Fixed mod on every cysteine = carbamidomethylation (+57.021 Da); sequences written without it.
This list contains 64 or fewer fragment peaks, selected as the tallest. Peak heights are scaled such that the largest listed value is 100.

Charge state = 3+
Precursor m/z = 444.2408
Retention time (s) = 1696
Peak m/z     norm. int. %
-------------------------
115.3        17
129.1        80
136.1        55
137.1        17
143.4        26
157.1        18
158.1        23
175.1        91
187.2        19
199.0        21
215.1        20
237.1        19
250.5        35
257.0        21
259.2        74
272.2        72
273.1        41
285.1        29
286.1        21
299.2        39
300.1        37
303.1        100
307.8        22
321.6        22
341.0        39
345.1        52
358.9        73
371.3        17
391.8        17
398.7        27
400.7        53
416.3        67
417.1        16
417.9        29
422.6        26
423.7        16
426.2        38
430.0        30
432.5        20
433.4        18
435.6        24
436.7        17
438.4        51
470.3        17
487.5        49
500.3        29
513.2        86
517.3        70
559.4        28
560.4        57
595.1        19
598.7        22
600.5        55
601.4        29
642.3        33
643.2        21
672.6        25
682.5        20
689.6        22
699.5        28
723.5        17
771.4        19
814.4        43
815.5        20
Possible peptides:
* [Carbamyl]-VRVDEGDTIKR (moderate)
Observed mass: 1329.701 Da
Explained peaks: 175.1 -> y1, 303.1 -> y2, 416.3 -> y3, 259.2 -> y4++, 595.1 -> y10++, 299.2 -> b2, 513.2 -> b4, 642.3 -> b5, 321.6 -> b5++, 814.4 -> b7, 157.1 -> y1-H2O, 158.1 -> y1-NH3, 500.3 -> y4-NH3, 398.7 -> b7-H2O++, 345.1 -> y6++ or y9+++, 438.4 -> p-H2O+++, 417.1 -> y3 13C, 815.5 -> b7 13C

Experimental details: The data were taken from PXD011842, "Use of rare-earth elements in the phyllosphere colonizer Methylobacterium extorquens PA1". This sample is of Methylorubrum extorquens PA1 origin. Sample details: strain: PA1; material: bacterial cells. Proteins were proteolysed with trypsin. Fragment spectra were generated by HCD and measured on Orbitrap Fusion. MS2 resolution: low (0.5 m/z tolerance).